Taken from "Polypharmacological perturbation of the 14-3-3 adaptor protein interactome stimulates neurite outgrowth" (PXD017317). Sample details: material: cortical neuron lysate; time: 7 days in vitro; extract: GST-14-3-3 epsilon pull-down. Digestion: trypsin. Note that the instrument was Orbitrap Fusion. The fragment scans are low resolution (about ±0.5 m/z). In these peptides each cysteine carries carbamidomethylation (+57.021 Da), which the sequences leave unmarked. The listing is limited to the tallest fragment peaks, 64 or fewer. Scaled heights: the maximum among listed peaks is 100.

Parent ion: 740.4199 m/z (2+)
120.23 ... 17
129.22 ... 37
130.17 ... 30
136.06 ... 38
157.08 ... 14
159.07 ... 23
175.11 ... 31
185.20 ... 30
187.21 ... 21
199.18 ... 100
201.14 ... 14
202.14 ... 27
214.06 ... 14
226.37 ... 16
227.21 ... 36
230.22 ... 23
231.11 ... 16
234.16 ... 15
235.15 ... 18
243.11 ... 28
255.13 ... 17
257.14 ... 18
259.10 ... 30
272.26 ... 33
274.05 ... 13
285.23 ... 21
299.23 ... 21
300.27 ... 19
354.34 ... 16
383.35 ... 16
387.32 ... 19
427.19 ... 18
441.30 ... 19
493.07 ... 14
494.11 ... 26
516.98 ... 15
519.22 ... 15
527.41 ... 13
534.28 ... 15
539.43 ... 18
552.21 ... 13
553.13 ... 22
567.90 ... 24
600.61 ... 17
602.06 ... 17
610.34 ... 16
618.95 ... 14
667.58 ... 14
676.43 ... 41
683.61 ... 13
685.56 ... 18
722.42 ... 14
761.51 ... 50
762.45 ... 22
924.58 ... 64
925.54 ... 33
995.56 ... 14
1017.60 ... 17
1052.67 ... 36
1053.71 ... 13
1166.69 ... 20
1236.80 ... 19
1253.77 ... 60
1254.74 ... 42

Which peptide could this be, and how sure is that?
* LISNGAYGAVFLVR - 99%

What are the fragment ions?
- immonium F, 120.23
- immonium Y, 136.06
- y1-H2O, 157.08
- y1, 175.11
- a2, 199.18
- b2, 227.21
- y3, 387.32
- y4, 534.28
- y7, 761.51
- y7 isotope, 762.45
- y8, 924.58
- y8 isotope, 925.54
- y9, 995.56
- y10, 1052.67
- y10 isotope, 1053.71
- y11, 1166.69
- y12, 1253.77
- y12 isotope, 1254.74

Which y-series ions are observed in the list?
y1, y3, y4, y7, y8, y9, y10, y11 and y12.

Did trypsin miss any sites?
It has none.

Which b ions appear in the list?
b2.